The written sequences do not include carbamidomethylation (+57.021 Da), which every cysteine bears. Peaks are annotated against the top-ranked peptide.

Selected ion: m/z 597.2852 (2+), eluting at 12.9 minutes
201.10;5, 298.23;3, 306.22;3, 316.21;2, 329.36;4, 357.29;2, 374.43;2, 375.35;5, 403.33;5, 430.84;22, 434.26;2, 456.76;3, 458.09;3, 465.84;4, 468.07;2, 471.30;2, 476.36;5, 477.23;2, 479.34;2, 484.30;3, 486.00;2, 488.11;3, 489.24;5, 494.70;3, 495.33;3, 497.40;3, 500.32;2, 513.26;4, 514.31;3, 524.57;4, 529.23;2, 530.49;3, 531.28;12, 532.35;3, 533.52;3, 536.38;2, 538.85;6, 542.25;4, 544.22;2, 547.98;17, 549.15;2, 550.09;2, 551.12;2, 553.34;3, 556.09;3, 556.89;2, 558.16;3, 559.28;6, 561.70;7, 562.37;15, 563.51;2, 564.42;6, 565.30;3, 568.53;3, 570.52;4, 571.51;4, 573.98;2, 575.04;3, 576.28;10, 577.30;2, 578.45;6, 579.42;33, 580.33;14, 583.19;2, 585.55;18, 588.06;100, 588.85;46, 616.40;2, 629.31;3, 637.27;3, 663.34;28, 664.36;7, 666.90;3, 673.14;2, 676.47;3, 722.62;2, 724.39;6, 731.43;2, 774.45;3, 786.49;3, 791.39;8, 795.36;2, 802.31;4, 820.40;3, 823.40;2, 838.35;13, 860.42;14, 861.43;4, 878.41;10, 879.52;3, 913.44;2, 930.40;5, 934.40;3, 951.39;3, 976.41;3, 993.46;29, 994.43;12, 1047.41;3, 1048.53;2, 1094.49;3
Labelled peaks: 489.24 y4, 576.28 y5, 663.34 y6, 791.39 y7, 878.41 y8, 993.46 y9, 1094.49 y10, 547.98 y10²⁺, 201.10 b2, 316.21 b3, 531.28 b5, 820.40 b8, 934.40 b9, 1047.41 b10, 471.30 y4-H2O, 559.28 y5-NH3, 860.42 y8-H2O, 430.84 y8-H2O²⁺, 976.41 y9-NH3, 298.23 b3-H2O, 513.26 b5-H2O, 802.31 b8-H2O, 588.06 precursor-H2O²⁺, 532.35 b5 13C, 577.30 y5 13C, 664.36 y6 13C, 879.52 y8 13C, 994.43 y9 13C, 1048.53 b10 13C
Top candidate: VTDSQSSDNIK
How sure: 99%
Next best: none
PTMs: none | Chemical formula: C47H80N14O22 | Calculated monoisotopic mass: 1192.5572 Da | Mass error: -1.1 ppm | Matched intensity: 49% | Precursor neutral mass: 1192.556 Da

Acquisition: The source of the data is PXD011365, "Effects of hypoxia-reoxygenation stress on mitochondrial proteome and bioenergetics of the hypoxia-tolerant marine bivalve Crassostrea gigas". The material is from Magallana gigas. Enzyme: trypsin. Dissociation method: CID. Fragment m/z values are accurate only to about 0.5.